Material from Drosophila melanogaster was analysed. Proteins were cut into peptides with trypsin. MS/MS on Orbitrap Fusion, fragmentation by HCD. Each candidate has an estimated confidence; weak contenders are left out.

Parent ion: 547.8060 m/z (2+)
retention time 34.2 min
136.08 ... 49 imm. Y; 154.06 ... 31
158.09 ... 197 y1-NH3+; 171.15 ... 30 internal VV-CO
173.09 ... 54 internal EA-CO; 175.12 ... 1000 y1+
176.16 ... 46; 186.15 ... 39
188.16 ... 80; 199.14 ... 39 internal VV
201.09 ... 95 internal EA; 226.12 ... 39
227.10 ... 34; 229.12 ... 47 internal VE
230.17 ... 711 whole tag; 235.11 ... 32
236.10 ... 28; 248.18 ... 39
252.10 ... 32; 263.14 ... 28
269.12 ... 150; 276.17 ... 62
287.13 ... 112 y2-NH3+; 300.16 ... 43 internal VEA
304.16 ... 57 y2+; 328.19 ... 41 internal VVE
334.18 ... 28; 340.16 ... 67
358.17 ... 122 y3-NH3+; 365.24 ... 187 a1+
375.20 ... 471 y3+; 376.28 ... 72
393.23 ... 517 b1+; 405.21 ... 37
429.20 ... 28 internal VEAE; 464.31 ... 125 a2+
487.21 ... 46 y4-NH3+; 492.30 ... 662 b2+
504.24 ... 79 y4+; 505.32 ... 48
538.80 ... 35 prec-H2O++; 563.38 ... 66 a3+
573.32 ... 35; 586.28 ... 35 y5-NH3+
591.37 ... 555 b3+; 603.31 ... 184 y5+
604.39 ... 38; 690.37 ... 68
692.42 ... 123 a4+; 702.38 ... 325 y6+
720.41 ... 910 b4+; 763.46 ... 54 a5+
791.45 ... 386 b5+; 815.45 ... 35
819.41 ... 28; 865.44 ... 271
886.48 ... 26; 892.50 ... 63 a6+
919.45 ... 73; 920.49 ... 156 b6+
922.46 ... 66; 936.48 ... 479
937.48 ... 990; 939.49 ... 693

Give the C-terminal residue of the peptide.
Arginine (R)

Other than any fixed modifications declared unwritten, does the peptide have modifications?
Affirmative: a TMT 6/10/11-plex tag on the N-terminus.

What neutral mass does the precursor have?
The m/z less the proton mass (1.00728), all multiplied by 2, is 1093.597 Da.

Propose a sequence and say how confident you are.
[TMT6plex]-YVVEAER
Probability correct: 0.99

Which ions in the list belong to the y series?
y1, y2, y3, y4, y5 and y6.

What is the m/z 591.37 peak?
m/z 591.37 corresponds to b3+, i.e. the first 3 residues (YVV), charge 1+.

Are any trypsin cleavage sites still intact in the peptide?
Zero.